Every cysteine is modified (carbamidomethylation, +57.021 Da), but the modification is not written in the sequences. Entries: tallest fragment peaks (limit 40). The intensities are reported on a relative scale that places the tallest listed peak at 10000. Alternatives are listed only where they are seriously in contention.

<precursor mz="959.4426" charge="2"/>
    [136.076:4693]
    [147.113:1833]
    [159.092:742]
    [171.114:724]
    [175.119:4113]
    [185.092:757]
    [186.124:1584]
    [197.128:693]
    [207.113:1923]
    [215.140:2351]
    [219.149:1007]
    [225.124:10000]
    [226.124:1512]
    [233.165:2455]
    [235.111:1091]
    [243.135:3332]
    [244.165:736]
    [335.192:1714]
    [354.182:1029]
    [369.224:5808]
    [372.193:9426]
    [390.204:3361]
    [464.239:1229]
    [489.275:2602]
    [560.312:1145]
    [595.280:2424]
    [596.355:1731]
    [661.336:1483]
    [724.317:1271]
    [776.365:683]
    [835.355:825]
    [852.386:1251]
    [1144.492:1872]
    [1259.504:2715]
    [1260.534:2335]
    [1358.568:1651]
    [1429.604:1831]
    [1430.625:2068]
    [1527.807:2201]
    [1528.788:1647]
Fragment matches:
136.076: imm Y
147.113: y1
171.114: int(VA)
207.113: int(SF-28)
215.140: a2
225.124: b2-18
235.111: int(SF)
243.135: b2
335.192: y3
372.193: b3-18
390.204: b3
464.239: y4
489.275: b4
560.312: b5
595.280: y5
724.317: y6
835.355: y7-17
852.386: y7
1144.492: y9
1259.504: y10
1358.568: y11
1429.604: y12
Possible peptides:
1. [Acetyl]-LSFVAVDYEQEMETSK: probable, 85%
2. something unlisted: outside chance, 15%
Elemental formula: C84H128N18O31S | Calculated monoisotopic mass: 1916.8714 Da | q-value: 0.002 | Observed mass: 1916.871 Da | Residues the ladder does not order: L1-S2, Y8-E9, T14-S15

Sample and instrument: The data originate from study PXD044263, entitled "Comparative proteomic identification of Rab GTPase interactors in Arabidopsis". organism=Arabidopsis thaliana. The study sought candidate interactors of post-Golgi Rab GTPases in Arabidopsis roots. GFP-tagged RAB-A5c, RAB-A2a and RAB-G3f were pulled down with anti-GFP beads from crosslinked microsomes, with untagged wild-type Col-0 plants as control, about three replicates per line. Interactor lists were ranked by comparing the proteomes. Sample details: strain: Col-0; material: roots; treatment: naphthyl acetic acid; dose: 5 µM; time: 3 days after treatment (17 days growth); medium: 0.3x Murashige and Skoog, 1% sucrose, liquid; extract: anti-GFP co-immunoprecipitation of crosslinked microsomes. The digestion used trypsin. The spectra were recorded on Q Exactive.